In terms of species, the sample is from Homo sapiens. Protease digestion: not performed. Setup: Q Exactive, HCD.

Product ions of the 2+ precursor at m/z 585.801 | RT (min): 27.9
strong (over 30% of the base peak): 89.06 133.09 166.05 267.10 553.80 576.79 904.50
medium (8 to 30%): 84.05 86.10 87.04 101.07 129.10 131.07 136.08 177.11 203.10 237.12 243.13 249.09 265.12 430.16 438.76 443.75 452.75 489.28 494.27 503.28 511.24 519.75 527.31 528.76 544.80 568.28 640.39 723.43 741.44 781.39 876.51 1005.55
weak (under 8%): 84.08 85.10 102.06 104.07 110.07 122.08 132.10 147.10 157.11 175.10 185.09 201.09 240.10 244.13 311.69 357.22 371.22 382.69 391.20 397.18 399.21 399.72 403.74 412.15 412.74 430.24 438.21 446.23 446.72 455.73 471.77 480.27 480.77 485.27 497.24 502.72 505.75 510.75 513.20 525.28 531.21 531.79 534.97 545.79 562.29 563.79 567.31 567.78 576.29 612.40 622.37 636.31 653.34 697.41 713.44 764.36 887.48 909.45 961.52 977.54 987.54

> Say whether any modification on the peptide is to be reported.
Yes. Modification(s): oxidation on M9.

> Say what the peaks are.
84.05 imm. Q-NH3, 84.08 imm. K-NH3, 86.10 imm. L/I, 101.07 imm. Q, 102.06 y1-CH4SO, 136.08 imm. Y, 166.05 y1, 203.10 y2-CH4SO, 249.09 y2-H2O, 267.10 y2, 311.69 b5-H2O^2+, 371.22 b6^2+, 399.21 b3, 412.15 y3-H2O, 430.16 y3, 443.75 b7-H2O^2+, 452.75 b7^2+, 494.27 b8-H2O^2+, 503.28 b8^2+, 513.20 y4-H2O, 527.31 b4, 531.21 y4, 553.80 precursor-CH4SO^2+, 576.79 precursor-H2O^2+, 612.40 a5, 622.37 b5-H2O, 640.39 b5, 713.44 a6, 723.43 b6-H2O, 741.44 b6, 876.51 a7, 887.48 b7-NH3, 904.50 b7, 987.54 b8-H2O, 1005.55 b8

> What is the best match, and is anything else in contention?
* RQNKLTYTM(ox) - 0.99

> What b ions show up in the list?
b3, b4, b5, b6, b7 and b8.

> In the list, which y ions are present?
y1, y2, y3 and y4.

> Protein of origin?
U5 small nuclear ribonucleoprotein 40 kDa protein (SNRNP40, Q96DI7), residues 223 to 231.